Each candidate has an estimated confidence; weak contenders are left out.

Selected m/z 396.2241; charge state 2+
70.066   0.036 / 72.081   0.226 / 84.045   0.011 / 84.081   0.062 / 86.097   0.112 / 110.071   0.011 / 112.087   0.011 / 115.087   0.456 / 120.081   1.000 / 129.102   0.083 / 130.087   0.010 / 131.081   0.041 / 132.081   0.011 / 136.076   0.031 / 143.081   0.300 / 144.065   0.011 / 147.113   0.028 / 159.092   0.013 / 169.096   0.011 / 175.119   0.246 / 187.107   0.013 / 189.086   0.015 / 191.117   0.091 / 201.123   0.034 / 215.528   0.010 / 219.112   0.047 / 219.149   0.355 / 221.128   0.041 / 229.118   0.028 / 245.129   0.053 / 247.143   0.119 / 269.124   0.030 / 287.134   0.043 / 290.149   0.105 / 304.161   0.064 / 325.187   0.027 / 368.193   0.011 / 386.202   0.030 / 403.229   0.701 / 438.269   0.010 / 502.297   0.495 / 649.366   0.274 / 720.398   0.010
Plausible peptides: {"AAFVVER": 0.99}
Mods: none | Formula: C36H58N10O10 | Precursor mass error: -0.1 ppm | Intensity explained: 88% | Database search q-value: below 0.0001
Fragment assignments: immonium V at 72.081, immonium E-H2O at 84.045, immonium R-NH3 at 112.087, a_2+ at 115.087, immonium F at 120.081, b_2+ at 143.081, y_1+ at 175.119, int(AF-CO) at 191.117, int(VE-CO) at 201.123, int(AF) at 219.112, int(FV-CO) at 219.149, int(VE) at 229.118, int(FV) at 247.143, y_2-NH3+ at 287.134, b_3+ at 290.149, y_2+ at 304.161, y_5++ at 325.187, y_3-NH3+ at 386.202, y_3+ at 403.229, y_4+ at 502.297, y_5+ at 649.366, y_6+ at 720.398

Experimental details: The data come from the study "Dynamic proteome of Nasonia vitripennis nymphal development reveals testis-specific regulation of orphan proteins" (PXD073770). The sample was obtained from Nasonia vitripennis. Peptides were produced with trypsin as the protease. The mass spectrometer was Q Exactive HF.